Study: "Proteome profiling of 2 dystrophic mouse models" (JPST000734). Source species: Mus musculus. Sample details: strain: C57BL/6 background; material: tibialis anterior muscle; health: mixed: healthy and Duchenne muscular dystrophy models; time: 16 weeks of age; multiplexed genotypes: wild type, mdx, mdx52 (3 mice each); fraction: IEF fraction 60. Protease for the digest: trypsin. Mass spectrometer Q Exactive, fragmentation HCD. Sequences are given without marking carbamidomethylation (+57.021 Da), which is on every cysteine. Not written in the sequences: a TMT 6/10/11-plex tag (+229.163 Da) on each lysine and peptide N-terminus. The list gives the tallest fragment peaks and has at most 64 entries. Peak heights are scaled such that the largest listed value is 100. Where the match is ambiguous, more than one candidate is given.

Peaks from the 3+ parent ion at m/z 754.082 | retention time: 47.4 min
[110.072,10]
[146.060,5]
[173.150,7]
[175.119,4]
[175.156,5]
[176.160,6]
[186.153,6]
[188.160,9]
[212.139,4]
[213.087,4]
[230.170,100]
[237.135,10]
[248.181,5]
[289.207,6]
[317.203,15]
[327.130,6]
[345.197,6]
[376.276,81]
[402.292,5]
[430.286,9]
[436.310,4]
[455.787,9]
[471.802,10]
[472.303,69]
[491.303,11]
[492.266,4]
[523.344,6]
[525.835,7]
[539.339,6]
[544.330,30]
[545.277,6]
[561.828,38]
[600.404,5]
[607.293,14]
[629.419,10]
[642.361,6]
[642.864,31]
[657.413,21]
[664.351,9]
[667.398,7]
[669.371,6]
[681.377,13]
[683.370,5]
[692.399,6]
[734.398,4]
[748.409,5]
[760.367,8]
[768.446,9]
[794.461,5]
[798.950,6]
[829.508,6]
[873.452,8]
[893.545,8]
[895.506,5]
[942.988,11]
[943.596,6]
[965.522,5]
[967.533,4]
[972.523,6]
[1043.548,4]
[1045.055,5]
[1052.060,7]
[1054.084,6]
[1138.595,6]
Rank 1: SINLPRPDNETLW[+3.9949]DK
Certainty: strong
Mods: oxidation to kynurenine on W13
Chemical formula: C94[13C]8H164N24[15N]2O31
Theoretical neutral mass: 2259.2265 Da
Backbone bonds with an ion: 11 of 14
Organism: Mus musculus
Order not shown by the fragments: P5-R6, P7-D8, N9-E10
Marked peaks: intact tag at 230.170 | a1 at 289.207 | b1 at 317.203 | internal PDN at 327.130 | y1 at 376.276 | a2 at 402.292 | b2 at 430.286 | b6 2+ at 455.787 | y2 at 491.303 | b3 at 544.330 | b8 2+ at 561.828 | a4 at 629.419 | b4 at 657.413 | y3-NH3 at 664.351 | y3 at 681.377 | b10 2+ at 683.370 | p-NH3 3+ at 748.409 | y4 at 794.461 | b6-NH3 at 893.545 | y5 at 895.506 | b14 2+ at 942.988 | y14 2+ at 972.523 | y7 at 1138.595